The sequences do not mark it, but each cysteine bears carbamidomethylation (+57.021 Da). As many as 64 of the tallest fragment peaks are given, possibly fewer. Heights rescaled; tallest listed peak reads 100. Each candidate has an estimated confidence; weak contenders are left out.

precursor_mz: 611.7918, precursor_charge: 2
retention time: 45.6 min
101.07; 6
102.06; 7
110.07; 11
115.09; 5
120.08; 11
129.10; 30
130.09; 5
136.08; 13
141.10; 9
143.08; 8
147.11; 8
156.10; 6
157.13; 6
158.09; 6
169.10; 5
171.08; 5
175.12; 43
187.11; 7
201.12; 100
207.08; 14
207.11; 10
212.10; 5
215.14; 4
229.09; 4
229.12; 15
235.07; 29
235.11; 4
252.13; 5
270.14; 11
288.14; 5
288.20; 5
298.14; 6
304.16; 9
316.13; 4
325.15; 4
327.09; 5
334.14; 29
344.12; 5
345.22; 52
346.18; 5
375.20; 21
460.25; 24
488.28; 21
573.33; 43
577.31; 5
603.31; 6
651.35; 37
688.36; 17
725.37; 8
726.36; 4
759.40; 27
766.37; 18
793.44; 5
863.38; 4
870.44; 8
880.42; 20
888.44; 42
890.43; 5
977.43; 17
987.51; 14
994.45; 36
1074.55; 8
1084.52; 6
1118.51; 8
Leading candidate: DINNDYLAER
Chance of being right: 0.99
Molecular formula: C51H79N15O20
Precursor error: +5.3 ppm
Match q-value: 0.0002
From protein: TBC domain-containing protein kinase-like protein (TBCK, Q8TEA7)
Residues the ladder does not order: D1-I2
Marked peaks: 201.12 a2; 175.12 y1; 651.35 y5; 994.45 y8; 488.28 y4; 375.20 y3; 880.42 y7; 766.37 y6; 977.43 y8-17; 229.12 b2; 136.08 immonium Y; 304.16 y2; 102.06 immonium E; 158.09 y1-17; 344.12 internal NND; 325.15 b3-18

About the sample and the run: The sample derives from Homo sapiens. Sample conditions: strain: VCaP; material: prostate cancer cell line. Digested with trypsin. Spectra were recorded on Q Exactive Plus using HCD fragmentation.